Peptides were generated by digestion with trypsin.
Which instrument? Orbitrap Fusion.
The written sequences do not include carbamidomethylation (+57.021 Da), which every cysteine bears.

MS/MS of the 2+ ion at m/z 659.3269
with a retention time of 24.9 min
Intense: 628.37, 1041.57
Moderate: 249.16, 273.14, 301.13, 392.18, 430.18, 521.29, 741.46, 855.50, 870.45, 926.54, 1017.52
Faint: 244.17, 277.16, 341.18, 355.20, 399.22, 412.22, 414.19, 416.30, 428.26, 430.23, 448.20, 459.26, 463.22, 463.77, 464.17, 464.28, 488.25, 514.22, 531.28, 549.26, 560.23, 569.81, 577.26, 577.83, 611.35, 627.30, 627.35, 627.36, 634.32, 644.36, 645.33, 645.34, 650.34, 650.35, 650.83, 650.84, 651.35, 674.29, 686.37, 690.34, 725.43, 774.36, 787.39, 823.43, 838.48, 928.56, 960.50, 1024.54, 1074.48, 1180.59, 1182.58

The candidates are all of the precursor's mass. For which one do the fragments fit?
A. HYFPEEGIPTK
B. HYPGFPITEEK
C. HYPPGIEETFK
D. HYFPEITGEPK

Answer: D
Matched b and y ion counts: 7 for A, 3 for B, 5 for C and 12 for D.

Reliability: high, 99%
Fragment ions: 1017.52 -> y(9), 870.45 -> y(8), 430.18 -> b(3)-H2O, 301.13 -> b(2), 273.14 -> a(2), 448.20 -> b(3), 577.26 -> b(10)-H2O++, 244.17 -> y(2), 1074.48 -> b(9), 355.20 -> y(3)-H2O, 531.28 -> y(5), 674.29 -> b(5), 644.36 -> y(6), 1180.59 -> y(10), 412.22 -> y(4)-H2O, 627.35 -> y(6)-NH3, 430.23 -> y(4), 787.39 -> b(6)
Likely co-fragmented peptide: YIDANIPDKIR/2 at m/z 659.36, with 392.18 -> b(3), 416.30 -> y(3), 463.22 -> b(4), 628.37 -> y(5), 690.34 -> b(6), 741.46 -> y(6), 855.50 -> y(7), 926.54 -> y(8), 1041.57 -> y(9)